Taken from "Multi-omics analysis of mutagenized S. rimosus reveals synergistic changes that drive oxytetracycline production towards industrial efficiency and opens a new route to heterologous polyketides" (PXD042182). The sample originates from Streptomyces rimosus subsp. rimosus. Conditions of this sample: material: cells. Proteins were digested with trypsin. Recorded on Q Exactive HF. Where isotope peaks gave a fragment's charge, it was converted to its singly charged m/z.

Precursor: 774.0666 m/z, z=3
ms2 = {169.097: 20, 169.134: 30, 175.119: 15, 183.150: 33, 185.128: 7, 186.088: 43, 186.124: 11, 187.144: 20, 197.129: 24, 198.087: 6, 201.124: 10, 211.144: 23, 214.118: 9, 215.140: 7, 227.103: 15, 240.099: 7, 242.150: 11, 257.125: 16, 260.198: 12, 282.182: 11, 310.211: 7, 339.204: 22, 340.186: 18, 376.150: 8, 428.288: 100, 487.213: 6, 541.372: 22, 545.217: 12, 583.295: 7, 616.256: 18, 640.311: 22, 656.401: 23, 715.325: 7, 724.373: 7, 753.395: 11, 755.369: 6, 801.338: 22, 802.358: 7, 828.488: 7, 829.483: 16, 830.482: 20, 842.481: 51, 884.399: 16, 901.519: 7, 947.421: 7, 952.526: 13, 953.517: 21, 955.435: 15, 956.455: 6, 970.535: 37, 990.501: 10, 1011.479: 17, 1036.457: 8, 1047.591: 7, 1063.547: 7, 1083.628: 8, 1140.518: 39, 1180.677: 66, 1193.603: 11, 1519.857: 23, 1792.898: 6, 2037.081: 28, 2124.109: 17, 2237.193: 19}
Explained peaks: 169.10 (PA internal), 183.15 (PL-CO internal), 185.13 (AI internal), 186.09 (b2), 211.14 (PL internal), 227.10 (EP internal), 240.10 (b3-NH3), 242.15 (LQ internal), 257.13 (b3), 260.20 (y2), 282.18 (IPA internal), 339.20 (PLQ internal), 340.19 (EPL internal), 428.29 (y4), 541.37 (y5), 640.31 (PLQWD internal), 656.40 (y6), 753.40 (PLQWDI internal), 801.34 (b8), 842.48 (y7), 952.53 (y8-H2O), 953.52 (y8-NH3), 970.54 (y8), 1011.48 (b10), 1083.63 (y9), 1140.52 (b11), 1180.68 (y10), 1519.86 (y13)
ID: NAAGDDKEPLEPLQWDIPAIK
How sure: 99%
Other possibilities: -
Mods: none; Error: +1.4 ppm; Matched intensity: 63%; Bonds covered: 12 of 20; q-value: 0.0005; Protein's organism: Streptomyces rimosus; Measured neutral mass: 2319.178 Da; Termini: one end was not made by the enzyme; Residues the ladder does not order: N1-A2, G4-E8, P9-L10, P18-A19, I20-K21